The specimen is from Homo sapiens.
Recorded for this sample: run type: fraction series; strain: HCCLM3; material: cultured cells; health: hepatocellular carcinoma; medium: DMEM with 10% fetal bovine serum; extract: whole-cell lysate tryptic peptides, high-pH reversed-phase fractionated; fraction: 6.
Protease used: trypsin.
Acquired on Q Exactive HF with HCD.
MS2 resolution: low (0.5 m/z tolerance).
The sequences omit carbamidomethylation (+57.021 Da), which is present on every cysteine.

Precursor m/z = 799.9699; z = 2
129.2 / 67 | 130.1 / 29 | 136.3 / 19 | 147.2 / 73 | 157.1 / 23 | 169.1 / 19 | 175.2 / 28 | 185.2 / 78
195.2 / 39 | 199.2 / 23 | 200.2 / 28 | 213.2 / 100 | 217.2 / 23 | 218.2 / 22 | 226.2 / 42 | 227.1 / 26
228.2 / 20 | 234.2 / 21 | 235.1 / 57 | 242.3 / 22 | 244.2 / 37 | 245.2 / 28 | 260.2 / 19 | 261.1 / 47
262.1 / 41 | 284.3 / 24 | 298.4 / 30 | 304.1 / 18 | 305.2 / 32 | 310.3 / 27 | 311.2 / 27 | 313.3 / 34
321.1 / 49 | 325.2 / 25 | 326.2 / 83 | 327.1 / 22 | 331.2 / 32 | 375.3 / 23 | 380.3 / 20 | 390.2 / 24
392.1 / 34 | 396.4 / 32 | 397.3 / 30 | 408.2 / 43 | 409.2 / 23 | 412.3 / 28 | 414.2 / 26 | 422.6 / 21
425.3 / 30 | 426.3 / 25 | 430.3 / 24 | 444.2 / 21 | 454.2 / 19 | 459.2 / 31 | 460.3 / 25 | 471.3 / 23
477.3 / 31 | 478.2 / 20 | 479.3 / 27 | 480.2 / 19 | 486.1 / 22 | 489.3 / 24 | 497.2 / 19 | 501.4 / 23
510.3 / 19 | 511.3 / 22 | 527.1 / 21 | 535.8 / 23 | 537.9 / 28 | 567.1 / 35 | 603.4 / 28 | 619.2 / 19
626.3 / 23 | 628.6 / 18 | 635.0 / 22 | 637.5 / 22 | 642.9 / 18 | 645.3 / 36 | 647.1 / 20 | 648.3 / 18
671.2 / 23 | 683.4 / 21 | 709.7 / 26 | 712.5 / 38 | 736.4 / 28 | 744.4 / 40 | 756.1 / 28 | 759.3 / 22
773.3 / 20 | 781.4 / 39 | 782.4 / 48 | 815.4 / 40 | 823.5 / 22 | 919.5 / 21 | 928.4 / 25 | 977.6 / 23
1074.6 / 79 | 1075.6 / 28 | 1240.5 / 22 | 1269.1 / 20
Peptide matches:
1. VLLAQPHQGGPAVALK - near certain
Monoisotopic mass: 1597.9304 Da
Precursor mass error: -3.2 ppm
Peak annotations: b2 = 213.2; b3 = 326.2; y11 = 1074.6; a2 = 185.2; y1 = 147.2; y1-18 = 129.2; b2-18 = 195.2; y8 = 712.5; y3-18 = 313.3; y3 = 331.2; a3 = 298.4; y11 isotope = 1075.6; y11^2+ = 537.9; y4-18 = 412.3; y10^2+ = 489.3; y4 = 430.3; y5 = 501.4; y10 = 977.6; b7 = 759.3; y2-18 = 242.3; y13^2+ or y7-18 = 637.5; y9-17 = 823.5; y2 = 260.2